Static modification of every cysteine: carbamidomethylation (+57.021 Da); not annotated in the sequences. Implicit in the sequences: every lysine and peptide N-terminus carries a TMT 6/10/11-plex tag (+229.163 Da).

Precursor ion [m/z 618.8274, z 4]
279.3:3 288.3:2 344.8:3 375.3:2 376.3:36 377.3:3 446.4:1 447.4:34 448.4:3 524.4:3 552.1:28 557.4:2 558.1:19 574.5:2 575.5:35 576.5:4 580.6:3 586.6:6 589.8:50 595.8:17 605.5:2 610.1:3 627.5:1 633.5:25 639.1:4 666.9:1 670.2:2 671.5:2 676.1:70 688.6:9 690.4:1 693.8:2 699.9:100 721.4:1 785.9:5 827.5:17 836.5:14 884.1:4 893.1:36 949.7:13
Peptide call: WYHGHMSGGQAETLLQAK, 0.99
Modifications: only the fixed ones
Molecular formula: C105[13C]8H172N28[15N]2O30S
Precursor error: +0.8 ppm
Intensity explained: 85%
Cleavages seen: 8 of 17
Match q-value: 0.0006
From protein: Tyrosine-protein phosphatase non-receptor type 6 (PTPN6, P29350)
Organism: Homo sapiens
Measured neutral mass: 2471.280 Da
Order taken from the database: W1-H3, G4-Q10, A11-E12
Peak annotations: 288.3 = y3(2+), 344.8 = y4(2+), 376.3 = y1, 377.3 = y1 iso1, 447.4 = y2, 448.4 = y2 iso1, 552.1 = y8(2+), 557.4 = y3-H2O, 558.1 = b13(3+), 575.5 = y3, 576.5 = y3 iso1, 586.6 = y15(3+), 595.8 = b14(3+), 633.5 = b15(3+), 676.1 = b16(3+), 688.6 = y4, 699.9 = b17(3+), 785.9 = b12(2+), 827.5 = b13-H2O(2+), 836.5 = b13(2+), 884.1 = b14-H2O(2+), 893.1 = b14(2+), 949.7 = b15(2+)

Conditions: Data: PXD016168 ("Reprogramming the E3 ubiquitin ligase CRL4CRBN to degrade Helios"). Taxonomy: Homo sapiens. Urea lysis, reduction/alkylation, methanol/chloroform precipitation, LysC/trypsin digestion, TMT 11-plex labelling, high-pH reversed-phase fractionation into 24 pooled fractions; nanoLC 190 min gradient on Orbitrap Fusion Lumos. Recorded for this sample: run type: fraction series; strain: Jurkat; material: cells; health: T-cell acute lymphoblastic leukemia cell line; time: 4 hours; tmt channels: vehicle (DMSO) x3, ALV1 1 µM, ALV2 1 µM; fraction: 16. Digestion: trypsin. Spectra from Orbitrap Fusion Lumos, fragmentation method CID. MS2 resolution: low (0.5 m/z tolerance).